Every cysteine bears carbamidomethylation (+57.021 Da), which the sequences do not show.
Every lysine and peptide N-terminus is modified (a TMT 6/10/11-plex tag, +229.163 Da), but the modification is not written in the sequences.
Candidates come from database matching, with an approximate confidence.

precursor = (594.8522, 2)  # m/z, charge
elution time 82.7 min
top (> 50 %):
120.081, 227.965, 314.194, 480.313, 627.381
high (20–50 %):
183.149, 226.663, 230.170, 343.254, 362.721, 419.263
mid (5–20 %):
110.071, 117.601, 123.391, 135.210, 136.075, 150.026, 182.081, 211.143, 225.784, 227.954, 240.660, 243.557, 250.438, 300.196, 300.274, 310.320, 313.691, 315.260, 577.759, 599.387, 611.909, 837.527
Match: IHFPLVAY
Confidence in the match: 0.99
Modified residues: only the fixed ones | Monoisotopic mass: 1187.6906 Da | Precursor error: -0.6 ppm | Matched intensity: 57% | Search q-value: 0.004 | Protein's organism: Drosophila melanogaster | Peptide ends: one end was not made by the enzyme
What each peak is:
182.081	y1 +Y
343.254	b1 +I
480.313	b2 +H
627.381	b3 +F
362.721	b4++ +P
419.263	b5++ +L
315.260	a1
599.387	a3
183.149	PL-CO internal
211.143	PL internal
110.071	H immonium
120.081	F immonium
136.075	Y immonium
230.170	tag ion

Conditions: The specimen is from Drosophila melanogaster. Sample conditions: material: embryos; time: 18-24 h after egg laying; extract: anti-HA immunoprecipitation; mixed conditions: BRWD3-HA IP and Oregon-R control IP, 3 replicates each. The protein sample was treated with trypsin for digestion. Instrument = Orbitrap Fusion; fragmentation = HCD.